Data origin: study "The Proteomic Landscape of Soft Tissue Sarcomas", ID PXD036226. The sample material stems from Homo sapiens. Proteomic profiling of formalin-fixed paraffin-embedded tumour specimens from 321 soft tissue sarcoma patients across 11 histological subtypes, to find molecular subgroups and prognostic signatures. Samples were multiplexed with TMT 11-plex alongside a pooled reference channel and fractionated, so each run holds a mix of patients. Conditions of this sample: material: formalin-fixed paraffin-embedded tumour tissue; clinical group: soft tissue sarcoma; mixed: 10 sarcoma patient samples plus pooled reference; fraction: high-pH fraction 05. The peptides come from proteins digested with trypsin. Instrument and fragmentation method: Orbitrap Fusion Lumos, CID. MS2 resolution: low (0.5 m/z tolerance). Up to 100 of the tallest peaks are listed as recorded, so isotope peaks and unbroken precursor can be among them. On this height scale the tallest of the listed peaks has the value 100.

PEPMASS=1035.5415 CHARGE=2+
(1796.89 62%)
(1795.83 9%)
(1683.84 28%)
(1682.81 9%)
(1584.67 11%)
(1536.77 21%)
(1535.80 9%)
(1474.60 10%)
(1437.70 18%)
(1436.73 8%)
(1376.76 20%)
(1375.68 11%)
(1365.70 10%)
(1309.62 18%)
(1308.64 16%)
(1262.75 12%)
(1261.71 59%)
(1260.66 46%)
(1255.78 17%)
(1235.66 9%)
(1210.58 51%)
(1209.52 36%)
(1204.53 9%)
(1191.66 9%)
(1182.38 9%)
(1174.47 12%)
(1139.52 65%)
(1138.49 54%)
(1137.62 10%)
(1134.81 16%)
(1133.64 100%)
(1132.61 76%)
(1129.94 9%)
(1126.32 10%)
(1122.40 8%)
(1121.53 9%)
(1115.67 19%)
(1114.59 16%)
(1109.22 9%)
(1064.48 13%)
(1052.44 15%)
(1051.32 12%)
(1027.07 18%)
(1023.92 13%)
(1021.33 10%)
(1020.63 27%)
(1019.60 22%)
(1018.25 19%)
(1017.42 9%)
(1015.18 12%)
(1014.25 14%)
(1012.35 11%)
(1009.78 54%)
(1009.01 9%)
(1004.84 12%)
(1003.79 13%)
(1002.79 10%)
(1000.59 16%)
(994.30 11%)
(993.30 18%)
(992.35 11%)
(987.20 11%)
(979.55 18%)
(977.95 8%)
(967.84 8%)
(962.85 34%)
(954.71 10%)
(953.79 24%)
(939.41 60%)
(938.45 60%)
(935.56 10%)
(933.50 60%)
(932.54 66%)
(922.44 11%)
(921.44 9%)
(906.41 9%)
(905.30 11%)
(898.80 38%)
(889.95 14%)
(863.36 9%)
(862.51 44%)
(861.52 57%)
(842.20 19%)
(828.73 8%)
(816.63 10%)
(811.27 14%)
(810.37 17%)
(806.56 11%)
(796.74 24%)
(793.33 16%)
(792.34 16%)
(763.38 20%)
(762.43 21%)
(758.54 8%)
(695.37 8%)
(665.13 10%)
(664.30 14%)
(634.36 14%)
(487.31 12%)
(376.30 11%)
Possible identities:
* (tmt)-GSLFQVASLQDC(cam)FLQQ 0.99
Precursor mass error: +11.1 ppm | Intensity explained: 30% | Cleavages seen: 12 of 15 | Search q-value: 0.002 | Protein match: Thrombospondin-4 (THBS4, P35443) | Measured neutral mass: 2069.068 Da | Specificity: one end was not made by the enzyme | Stretches of unproven order: G1-L3
Labelled peaks: {"1132.61": "b9", "932.54": "b7", "938.45": "y7", "861.52": "b6", "1138.49": "y9", "1260.66": "b10", "1209.52": "y10", "1019.60": "b8", "762.43": "b5", "1115.67": "b9-NH3", "810.37": "y6", "1114.59": "b9-H2O", "793.33": "y6-NH3", "792.34": "y6-H2O", "1308.64": "y11", "634.36": "b4", "487.31": "b3", "1375.68": "b11", "1121.53": "y9-NH3", "1535.80": "b12", "1682.81": "b13", "1795.83": "b14", "1436.73": "y12", "695.37": "y5", "1122.40": "y9-NH3+i"}